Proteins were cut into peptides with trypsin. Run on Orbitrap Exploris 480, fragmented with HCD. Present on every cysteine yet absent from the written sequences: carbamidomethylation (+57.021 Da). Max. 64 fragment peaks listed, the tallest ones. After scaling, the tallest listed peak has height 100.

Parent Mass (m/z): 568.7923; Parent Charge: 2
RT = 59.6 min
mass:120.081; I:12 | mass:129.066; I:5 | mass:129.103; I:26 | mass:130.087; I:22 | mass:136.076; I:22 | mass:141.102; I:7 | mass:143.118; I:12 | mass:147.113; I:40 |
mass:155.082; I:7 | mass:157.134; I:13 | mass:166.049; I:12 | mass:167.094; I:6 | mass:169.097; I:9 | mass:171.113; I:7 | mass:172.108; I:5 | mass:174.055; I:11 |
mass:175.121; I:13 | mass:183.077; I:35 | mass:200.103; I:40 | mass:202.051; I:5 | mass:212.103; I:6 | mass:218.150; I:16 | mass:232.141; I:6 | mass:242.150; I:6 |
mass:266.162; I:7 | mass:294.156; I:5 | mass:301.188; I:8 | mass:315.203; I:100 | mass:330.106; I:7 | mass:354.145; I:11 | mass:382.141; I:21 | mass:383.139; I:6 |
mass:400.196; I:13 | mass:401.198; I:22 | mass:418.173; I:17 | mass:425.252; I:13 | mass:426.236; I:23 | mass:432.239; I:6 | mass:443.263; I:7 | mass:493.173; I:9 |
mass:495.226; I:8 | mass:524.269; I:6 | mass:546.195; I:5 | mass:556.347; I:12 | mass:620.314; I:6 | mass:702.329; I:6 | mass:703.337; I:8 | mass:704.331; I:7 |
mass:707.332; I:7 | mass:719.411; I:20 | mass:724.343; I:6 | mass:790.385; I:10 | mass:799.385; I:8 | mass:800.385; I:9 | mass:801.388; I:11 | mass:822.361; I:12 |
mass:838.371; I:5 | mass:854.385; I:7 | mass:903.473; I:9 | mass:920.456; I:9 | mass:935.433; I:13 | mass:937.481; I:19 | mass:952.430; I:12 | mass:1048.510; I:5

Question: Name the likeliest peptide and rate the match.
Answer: AQW(diox)YLQPAK, 90%

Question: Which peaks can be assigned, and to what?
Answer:
- y1-H2O, 129.103
- y1-NH3, 130.087
- imm(Y), 136.076
- int. PA-CO, 141.102
- y1, 147.113
- int. PA, 169.097
- a2, 172.108
- b2-NH3, 183.077
- b2, 200.103
- y2, 218.150
- int. LQ, 242.150
- y3, 315.203
- int. W(diox)Y-CO, 354.145
- int. W(diox)Y, 382.141
- b3, 418.173
- y4-H2O, 425.252
- y4-NH3, 426.236
- y4, 443.263
- int. W(diox)YL, 495.226
- y5, 556.347
- y6, 719.411
- y7-NH3, 920.456
- y7, 937.481
- y8-NH3, 1048.510

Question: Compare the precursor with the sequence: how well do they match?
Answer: Theoretical m/z = 568.7904, thus error = +3.4 ppm.

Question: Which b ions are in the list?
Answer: b2 and b3.

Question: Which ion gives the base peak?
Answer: The annotation at m/z 315.203 is y3, which stands for the last 3 residues (PAK), charge 1+.